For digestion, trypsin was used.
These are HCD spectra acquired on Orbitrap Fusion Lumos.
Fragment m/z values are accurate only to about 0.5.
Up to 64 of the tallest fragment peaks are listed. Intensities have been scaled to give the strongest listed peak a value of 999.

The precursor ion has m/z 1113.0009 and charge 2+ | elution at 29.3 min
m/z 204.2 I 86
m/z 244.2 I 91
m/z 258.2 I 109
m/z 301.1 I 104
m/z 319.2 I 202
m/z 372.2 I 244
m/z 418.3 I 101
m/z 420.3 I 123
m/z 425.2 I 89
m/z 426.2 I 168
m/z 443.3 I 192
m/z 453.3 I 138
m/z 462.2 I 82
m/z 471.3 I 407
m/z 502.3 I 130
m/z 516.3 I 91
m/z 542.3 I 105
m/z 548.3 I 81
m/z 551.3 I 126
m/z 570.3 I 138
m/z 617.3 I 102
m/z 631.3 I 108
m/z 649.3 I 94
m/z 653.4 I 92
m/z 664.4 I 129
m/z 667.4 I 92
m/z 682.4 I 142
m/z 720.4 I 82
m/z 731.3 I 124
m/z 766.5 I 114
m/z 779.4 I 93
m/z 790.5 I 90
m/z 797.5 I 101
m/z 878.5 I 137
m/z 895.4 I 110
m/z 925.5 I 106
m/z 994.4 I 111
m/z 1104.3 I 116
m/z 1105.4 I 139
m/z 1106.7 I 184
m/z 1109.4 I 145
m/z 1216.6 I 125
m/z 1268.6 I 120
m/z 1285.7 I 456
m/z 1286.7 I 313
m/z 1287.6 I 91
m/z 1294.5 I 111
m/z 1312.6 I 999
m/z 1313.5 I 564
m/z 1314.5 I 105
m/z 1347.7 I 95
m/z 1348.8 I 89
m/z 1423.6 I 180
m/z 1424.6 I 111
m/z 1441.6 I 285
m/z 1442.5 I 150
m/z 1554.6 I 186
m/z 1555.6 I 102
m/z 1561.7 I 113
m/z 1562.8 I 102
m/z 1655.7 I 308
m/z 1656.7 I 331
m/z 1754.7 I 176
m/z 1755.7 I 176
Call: GGGEAVVTLEPC(cm)EGADTYVN(deam)GK (very high, 98%)
Chemical formula: C93H145N23O38S | Monoisotopic mass: 2223.9842 Da | Precursor mass error: +1.4 ppm | Bond coverage: 13 of 21 | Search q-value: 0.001 | Protein match: Kinesin-like protein KIF1A (Kif1a, P33173) | Protein positions: 549-570 | Measured neutral mass: 2223.987 Da
Explained peaks: 1312.6 y12; 1313.5 y12 13C; 471.3 b6; 1656.7 y15 13C; 1655.7 y15; 1441.6 y13; 372.2 b5; 319.2 y3; 443.3 a6; 1554.6 y14; 1423.6 y13-H2O; 1754.7 y16; 1755.7 y16 13C; 1442.5 y13 13C; 682.4 y6; 570.3 b7; 453.3 b6-H2O; 664.4 y6-H2O; 1104.3 precursor-H2O++; 766.5 b9-H2O; 1294.5 y12-H2O; 895.4 b10-H2O; 925.5 y9; 542.3 a7; 301.1 b4; 1555.6 y14 13C; 797.5 y7; 418.3 y4; 779.4 y7-H2O; 653.4 b8-H2O; 204.2 y2